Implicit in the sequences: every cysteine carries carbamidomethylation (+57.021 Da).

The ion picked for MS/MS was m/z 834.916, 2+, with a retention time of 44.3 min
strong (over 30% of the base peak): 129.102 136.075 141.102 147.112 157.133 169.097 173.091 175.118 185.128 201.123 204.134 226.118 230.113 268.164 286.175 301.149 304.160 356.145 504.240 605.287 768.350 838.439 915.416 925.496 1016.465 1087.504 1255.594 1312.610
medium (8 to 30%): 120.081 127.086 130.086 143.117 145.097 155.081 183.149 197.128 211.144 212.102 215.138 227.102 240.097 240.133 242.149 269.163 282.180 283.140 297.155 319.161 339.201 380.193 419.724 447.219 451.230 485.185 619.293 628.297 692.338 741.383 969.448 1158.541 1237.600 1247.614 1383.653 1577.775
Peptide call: AITAGPAATFYTGGADGK
Posterior probability: 99%
Calculated mass: 1667.8155 Da
Share of listed intensity explained: 71%
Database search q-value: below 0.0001
Protein's organism: Phaeodactylum tricornutum
Order taken from the database: A1-I2, G14-A15
Fragment annotation: 157.133 is a2, 1016.465 is y10, 185.128 is b2, 268.164 is b3-H2O, 1255.594 is y13, 605.287 is y7, 1312.610 is y14, 768.350 is y8, 129.102 is y1-H2O, 915.416 is y9, 1087.504 is y11, 286.175 is b3, 504.240 is y6, 301.149 is y3-H2O, 136.075 is immonium Y, 169.097 is PA internal, 230.113 is TAG internal, 141.102 is PA-CO internal, 226.118 is AGP internal, 204.134 is y2, 173.091 is TA internal, 147.112 is y1, 240.133 is PAA internal, 120.081 is immonium F, 339.201 is b4-H2O, 628.297 is y13^2+, 155.081 is GP internal, 297.155 is AGPA internal, 212.102 is TAG-H2O internal, 1158.541 is y12, 447.219 is y5, 319.161 is y3, 127.086 is GP-CO internal, 1383.653 is y15, 145.097 is TA-CO internal, 619.293 is y13-H2O^2+, 215.138 is IT internal, 197.128 is IT-H2O internal, 130.086 is y1-NH3

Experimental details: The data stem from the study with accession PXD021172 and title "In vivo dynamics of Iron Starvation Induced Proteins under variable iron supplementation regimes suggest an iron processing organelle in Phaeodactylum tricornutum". The analysed material came from Phaeodactylum tricornutum. Conditions of this sample: material: cells. Digestion of the proteins employed trypsin. Mass spectrometer used: Q Exactive Plus.